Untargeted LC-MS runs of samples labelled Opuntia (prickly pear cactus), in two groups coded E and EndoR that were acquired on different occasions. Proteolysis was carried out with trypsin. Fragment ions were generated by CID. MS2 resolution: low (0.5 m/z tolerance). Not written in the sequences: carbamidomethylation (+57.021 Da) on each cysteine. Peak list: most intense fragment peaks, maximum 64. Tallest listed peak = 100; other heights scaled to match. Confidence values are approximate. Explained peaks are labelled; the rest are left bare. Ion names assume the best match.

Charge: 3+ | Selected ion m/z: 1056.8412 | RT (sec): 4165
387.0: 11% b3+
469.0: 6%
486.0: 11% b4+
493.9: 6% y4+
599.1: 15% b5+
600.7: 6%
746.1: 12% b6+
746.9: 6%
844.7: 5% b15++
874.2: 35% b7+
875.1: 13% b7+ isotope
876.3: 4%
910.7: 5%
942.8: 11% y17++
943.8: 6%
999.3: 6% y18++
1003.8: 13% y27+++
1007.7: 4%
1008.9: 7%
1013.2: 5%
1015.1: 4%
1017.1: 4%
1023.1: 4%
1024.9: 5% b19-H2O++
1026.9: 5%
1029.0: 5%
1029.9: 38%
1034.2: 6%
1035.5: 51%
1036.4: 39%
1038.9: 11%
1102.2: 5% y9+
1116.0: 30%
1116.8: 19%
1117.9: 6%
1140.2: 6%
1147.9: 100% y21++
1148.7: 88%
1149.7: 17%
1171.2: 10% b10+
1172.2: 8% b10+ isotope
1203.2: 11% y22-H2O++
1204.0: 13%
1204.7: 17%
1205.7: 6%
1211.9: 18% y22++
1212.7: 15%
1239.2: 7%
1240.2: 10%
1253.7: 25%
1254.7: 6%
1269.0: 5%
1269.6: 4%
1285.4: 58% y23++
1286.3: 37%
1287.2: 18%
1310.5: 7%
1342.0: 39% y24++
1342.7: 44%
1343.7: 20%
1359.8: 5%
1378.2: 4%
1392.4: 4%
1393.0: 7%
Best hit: CPEVLFQPSLIGM[Oxidation]EAAGIHETTYNSIM[Oxidation]K
How sure: 0.65
Not ruled out: CPEVLFQPSIIGM[Oxidation]EAAGIHETTYNSIM[Oxidation]K (confidence 0.25)
I/L variants: identical fragment masses.
Observed mass: 3167.502 Da